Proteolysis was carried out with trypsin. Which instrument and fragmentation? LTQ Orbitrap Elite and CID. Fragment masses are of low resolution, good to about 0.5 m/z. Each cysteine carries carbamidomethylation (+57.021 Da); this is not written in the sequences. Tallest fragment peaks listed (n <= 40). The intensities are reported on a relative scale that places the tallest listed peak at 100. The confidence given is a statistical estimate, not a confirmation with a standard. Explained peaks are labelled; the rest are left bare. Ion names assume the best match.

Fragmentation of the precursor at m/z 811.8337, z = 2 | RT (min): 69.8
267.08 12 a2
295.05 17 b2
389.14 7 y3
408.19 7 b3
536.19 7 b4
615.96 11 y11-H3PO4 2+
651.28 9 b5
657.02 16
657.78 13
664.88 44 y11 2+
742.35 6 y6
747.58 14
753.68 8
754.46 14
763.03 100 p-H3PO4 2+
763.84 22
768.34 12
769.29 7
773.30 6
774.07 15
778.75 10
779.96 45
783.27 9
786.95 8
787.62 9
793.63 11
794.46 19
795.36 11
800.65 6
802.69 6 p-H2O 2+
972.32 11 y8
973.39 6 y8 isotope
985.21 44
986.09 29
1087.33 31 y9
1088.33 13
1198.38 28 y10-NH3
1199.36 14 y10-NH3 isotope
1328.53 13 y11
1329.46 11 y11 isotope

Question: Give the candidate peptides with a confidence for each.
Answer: FFIQDDDS[Phospho]GEELK
Probability correct: 99%

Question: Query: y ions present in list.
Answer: y3, y6, y8, y9 and y11.

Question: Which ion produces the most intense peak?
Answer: m/z 763.03 is assigned as p-H3PO4 2+, that is, the whole peptide after loss of phosphoric acid.

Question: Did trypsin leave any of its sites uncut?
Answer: No missed sites.

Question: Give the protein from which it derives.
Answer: Calmodulin-binding transcription activator 2 (Camta2, Q80Y50), residues 448 to 460.